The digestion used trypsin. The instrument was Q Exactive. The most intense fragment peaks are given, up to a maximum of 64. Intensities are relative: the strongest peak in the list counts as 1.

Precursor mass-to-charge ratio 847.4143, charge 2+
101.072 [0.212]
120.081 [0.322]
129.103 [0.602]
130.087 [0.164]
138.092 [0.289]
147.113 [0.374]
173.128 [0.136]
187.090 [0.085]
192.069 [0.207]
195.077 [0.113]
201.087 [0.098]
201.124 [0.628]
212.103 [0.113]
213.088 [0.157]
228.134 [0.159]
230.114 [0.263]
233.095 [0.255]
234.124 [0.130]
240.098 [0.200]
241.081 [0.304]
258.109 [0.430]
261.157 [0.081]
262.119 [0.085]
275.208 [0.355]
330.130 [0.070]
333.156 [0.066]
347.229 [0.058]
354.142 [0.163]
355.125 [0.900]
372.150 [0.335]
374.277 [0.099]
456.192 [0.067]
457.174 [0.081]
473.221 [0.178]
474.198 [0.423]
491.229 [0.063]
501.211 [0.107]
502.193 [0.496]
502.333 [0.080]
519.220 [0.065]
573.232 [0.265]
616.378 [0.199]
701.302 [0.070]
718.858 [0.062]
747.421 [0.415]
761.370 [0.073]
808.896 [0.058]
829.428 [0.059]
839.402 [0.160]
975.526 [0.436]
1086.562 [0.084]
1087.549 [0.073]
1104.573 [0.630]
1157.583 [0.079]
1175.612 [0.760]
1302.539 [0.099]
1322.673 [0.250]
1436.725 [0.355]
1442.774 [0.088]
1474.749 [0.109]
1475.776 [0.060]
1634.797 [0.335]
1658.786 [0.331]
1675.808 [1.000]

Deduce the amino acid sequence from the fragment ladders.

Precursor m/z 847.4143, charge 2+, neutral mass 1692.814 Da.

For the y series, read from the C-terminus and start from water plus a proton (19.018):
y1 147.113: +128.095 = K
y2 275.208: +128.095 = K
y3 374.277: +99.069 = V
y4 502.333: +128.056 = Q
y5 616.378: +114.045 = N
y6 747.421: +131.043 = M
y8 975.526: +228.105 = a gap that fits D + L/I, or E + V, or M + P, or N + N (order open)
y9 1104.573: +129.047 = E
y10 1175.612: +71.039 = A
y11 1322.673: +147.061 = F
y12 1436.725: +114.052 = N
Interval from the last y ion to the full peptide (MH+): 257.10 = a gap that fits E + Q (order open)

b ladder (N-terminus first), start = proton (1.007):
b2 258.109: +257.102 = a gap that fits A + W, or E + Q (order open)
b3 372.150: +114.041 = N
b4 519.220: +147.070 = F

Putting the steps together: [257.102 Da]NFAE[228.105 Da]MNQVKK. This is not a full sequence.

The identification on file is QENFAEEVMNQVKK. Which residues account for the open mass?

257.102 = QE (calculated 257.101)
228.105 = EV (calculated 228.111)
Total: 1692.814 Da calculated, 1692.814 Da from the precursor.

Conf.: very high, 99%
Labelled peaks:
101.072	a1
120.081	immonium F
129.103	y1-H2O
130.087	y1-NH3
147.113	y1
201.087	AE internal
228.134	QV internal
230.114	a2
234.124	NF-CO internal
240.098	b2-H2O
241.081	b2-NH3
258.109	b2
262.119	NF internal
275.208	y2
330.130	AEE internal
333.156	NFA internal
354.142	b3-H2O
355.125	b3-NH3
372.150	b3
374.277	y3
473.221	VMNQ internal
491.229	a4
501.211	b4-H2O
502.193	b4-NH3
502.333	y4
519.220	b4
573.232	b5-NH3
616.378	y5
718.858	y12++
747.421	y6
975.526	y8
1086.562	y9-H2O
1087.549	y9-NH3
1104.573	y9
1175.612	y10
1302.539	b11-H2O
1322.673	y11
1436.725	y12